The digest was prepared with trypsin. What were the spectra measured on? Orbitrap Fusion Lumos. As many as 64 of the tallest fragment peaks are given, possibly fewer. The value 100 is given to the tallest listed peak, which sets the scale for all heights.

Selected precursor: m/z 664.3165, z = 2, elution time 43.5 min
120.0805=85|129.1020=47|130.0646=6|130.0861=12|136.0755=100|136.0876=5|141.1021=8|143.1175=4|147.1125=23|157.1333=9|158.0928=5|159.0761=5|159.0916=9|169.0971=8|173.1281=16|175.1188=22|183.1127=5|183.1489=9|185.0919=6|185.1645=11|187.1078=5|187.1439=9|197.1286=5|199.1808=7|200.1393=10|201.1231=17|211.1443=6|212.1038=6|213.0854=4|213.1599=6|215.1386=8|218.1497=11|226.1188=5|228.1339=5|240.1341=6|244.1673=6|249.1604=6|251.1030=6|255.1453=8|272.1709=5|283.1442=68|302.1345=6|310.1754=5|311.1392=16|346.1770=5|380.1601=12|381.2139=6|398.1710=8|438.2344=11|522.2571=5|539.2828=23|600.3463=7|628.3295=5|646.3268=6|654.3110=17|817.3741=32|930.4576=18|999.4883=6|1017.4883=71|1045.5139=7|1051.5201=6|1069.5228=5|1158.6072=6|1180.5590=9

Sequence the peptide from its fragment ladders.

The precursor has m/z 664.3165 and charge 2+, which gives a neutral mass of 1326.618 Da.

y ladder, starting at 19.018 for water plus a proton, read from the C-terminus:
y1 147.1125: +128.0947 = K
y2 218.1497: +71.0372 = A
y3 381.2139: +163.0642 = Y
y4 438.2344: +57.0205 = G
y5 539.2828: +101.0484 = T
y6 654.3110: +115.0282 = D
y7 817.3741: +163.0631 = Y
y8 930.4576: +113.0835 = L/I
y9 1017.4883: +87.0307 = S
y10 1180.5590: +163.0707 = Y
From the end of the y ladder to the whole peptide (MH+): 147.07 = F

b series, N-terminal end first, starting from the mass of a proton (1.007):
b2 311.1392: +310.1319 = a gap that may be F + Y (this step gives no order)
b3 398.1710: +87.0318 = S

Match: FYSLYDTGYAK, calculated mass 1326.613 Da. Caveat: nothing in these steps tells L from I.

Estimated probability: 0.99
Interpreted peaks: 120.0805 -> imm(F), 129.1020 -> y1-H2O, 130.0861 -> y1-NH3, 136.0755 -> imm(Y), 147.1125 -> y1, 159.0761 -> int. TG, 200.1393 -> y2-H2O, 201.1231 -> y2-NH3, 218.1497 -> y2, 251.1030 -> int. YS, 283.1442 -> a2, 311.1392 -> b2, 380.1601 -> b3-H2O, 381.2139 -> y3, 398.1710 -> b3, 438.2344 -> y4, 522.2571 -> y5-NH3, 539.2828 -> y5, 654.3110 -> y6, 817.3741 -> y7, 930.4576 -> y8, 999.4883 -> y9-H2O, 1017.4883 -> y9, 1180.5590 -> y10